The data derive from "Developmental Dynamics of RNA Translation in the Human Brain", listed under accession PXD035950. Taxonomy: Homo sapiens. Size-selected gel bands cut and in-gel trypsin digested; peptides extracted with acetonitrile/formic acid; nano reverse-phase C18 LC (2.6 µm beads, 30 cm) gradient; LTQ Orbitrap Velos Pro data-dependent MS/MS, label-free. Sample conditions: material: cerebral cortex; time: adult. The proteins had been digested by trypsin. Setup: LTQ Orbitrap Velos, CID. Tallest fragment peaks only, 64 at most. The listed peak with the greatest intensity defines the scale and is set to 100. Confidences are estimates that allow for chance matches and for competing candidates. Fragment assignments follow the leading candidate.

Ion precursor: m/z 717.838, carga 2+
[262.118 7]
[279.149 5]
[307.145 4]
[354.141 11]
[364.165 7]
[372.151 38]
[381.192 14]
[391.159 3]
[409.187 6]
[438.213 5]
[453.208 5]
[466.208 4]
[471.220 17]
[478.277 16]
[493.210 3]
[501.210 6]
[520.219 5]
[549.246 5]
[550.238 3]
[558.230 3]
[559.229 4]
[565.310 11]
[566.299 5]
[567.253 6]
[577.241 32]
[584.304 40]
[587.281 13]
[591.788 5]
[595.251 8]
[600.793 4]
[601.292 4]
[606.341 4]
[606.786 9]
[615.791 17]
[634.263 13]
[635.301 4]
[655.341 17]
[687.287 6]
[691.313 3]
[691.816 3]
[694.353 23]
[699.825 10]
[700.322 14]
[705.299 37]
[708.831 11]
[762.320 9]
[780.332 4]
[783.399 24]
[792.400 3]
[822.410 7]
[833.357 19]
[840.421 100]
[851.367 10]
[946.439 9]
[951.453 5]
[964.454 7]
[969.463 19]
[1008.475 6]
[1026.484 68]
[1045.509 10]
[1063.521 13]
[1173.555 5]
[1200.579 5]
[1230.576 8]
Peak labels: 840.421 is y9+, 1026.484 is y11+, 584.304 is y5+, 372.151 is y3+, 705.299 is b8-H2O+, 577.241 is b6-H2O+, 783.399 is y8+, 694.353 is y7-H2O+, 969.463 is y10+, 833.357 is b10-H2O+, 615.791 is y13++, 655.341 is y6+, 471.220 is y4+, 381.192 is a4+, 587.281 is y12++, 1063.521 is b12+, 634.263 is b7-H2O+, 354.141 is y3-H2O+, 708.831 is p-H2O++, 1045.509 is b12-H2O+, 851.367 is b10+, 606.786 is y13-H2O++, 946.439 is b11-H2O+, 762.320 is b9-H2O+, 595.251 is b6+, 1230.576 is y13+, 822.410 is y9-H2O+, 262.118 is b3+, 964.454 is b11+, 409.187 is b4+, 567.253 is a6+, 1008.475 is y11-H2O+, 438.213 is a5+, 951.453 is y10-H2O+, 453.208 is y4-H2O+, 591.788 is b13-H2O++, 1173.555 is y12+, 1200.579 is b13+, 635.301 is b14-H2O++, 780.332 is b9+, 601.292 is b13++ 13C, 466.208 is b5+, 600.793 is b13++, 391.159 is GFGQ[Deamidated] internal
Top candidate: GFGFGQ[Deamidated]GAGALVHSE - 99%
Calculated mass: 1433.6575 Da
Intensity explained: 85%
Backbone bonds with an ion: 11 of 14
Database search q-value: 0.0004
Protein match: Cysteine and glycine-rich protein 1 (CSRP1, P21291)
Protein's organism: Homo sapiens
Measured neutral mass: 1433.661 Da
Residues whose order the peaks leave open: G1-F2, A8-G9, S14-E15